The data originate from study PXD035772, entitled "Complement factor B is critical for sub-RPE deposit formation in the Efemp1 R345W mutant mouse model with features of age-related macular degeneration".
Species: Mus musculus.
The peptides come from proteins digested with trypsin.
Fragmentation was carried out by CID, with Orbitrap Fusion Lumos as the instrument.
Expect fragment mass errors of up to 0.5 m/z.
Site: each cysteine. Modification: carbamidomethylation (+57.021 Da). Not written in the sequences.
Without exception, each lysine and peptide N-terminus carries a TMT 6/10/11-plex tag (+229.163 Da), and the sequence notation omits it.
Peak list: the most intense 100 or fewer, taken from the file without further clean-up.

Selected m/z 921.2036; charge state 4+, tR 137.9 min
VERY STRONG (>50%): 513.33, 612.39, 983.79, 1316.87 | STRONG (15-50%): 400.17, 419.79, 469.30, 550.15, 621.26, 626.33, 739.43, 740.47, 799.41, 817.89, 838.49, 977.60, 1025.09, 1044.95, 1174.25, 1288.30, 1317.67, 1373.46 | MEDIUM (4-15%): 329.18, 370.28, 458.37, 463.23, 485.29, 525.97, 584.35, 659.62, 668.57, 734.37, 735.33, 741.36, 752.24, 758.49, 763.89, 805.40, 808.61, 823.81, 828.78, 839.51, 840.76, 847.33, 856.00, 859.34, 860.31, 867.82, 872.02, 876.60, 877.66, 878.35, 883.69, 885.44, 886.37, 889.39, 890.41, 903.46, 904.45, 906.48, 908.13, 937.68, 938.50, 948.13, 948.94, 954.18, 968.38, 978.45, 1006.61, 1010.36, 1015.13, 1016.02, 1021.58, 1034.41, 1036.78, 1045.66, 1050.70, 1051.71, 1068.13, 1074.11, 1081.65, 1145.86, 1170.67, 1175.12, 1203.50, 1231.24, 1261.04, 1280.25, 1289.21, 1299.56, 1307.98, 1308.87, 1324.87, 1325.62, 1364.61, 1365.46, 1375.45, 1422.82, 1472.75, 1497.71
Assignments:
mz,ion
463.23,y3
550.15,y4
621.26,y5
734.37,y6
805.40,y7
1034.41,y9
886.37,y16++
968.38,y17++
1025.09,y18++
1081.65,y19++
1174.25,y21++
1231.24,y22++
1288.30,y23++
1316.87,y24++
1373.46,y25++
1422.82,y26++
458.37,b2
626.33,b4
739.43,b5
838.49,b6
937.68,b7
469.30,b7++
1050.70,b8
525.97,b8++
1324.87,b23++
1375.45,b24++
1016.02,y18-H2O++
1280.25,b22-H2O++
1145.86,y20++ or b19++
735.33,y6 M+1
839.51,b6 M+1
938.50,b7 M+1
First choice: NNPAIVVIGNNGQINYDHQNDGATQALASCQR (confidence 99%)
Modified residues: only the fixed ones
Protein match: Protein ERGIC-53 (Lman1, Q9D0F3)
Organism: Mus musculus